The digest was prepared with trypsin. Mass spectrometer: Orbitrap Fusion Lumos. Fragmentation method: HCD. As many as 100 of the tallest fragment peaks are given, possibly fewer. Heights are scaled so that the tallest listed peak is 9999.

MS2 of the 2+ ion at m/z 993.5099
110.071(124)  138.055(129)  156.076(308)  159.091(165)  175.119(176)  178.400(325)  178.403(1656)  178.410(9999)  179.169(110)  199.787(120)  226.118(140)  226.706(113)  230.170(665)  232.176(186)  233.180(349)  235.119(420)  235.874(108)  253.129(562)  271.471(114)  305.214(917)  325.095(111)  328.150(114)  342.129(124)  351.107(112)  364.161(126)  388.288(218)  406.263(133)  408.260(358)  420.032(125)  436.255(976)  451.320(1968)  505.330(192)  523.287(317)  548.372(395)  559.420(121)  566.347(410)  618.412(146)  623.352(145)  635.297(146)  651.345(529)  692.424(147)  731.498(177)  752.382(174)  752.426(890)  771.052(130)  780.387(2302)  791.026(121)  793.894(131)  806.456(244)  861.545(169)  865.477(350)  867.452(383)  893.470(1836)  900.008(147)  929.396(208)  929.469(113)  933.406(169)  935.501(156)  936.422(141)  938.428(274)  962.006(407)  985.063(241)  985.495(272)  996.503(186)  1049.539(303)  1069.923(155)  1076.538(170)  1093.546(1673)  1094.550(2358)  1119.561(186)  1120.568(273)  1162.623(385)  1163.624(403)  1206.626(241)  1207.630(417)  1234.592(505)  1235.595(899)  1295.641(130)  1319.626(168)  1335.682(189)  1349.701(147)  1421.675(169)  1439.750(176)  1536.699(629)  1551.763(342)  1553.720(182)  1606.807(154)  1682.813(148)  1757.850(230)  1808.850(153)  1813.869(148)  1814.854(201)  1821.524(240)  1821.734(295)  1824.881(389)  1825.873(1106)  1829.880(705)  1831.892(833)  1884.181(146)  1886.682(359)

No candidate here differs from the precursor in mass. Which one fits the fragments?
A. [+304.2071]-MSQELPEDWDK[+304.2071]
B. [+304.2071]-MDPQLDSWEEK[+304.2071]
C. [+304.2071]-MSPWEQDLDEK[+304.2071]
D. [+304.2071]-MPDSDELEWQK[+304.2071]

Pick A, [+304.2071]-MSQELPEDWDK[+304.2071]. The matched b and y ions number 15 for A, 2 for B, 3 for C and 2 for D.

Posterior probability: 0.99
Peak identities:
780.387 b4
451.320 y1
893.470 b5
1093.546 y6
436.255 b1
305.214 cleaved tag
752.426 y3
651.345 b3
1234.592 b8
566.347 y2
867.452 y4
408.260 a1
865.477 a5
523.287 b2
1206.626 y7
1335.682 y8
996.503 y5
1119.561 b7
159.091 Imm-W
623.352 a3
342.129 int(PED)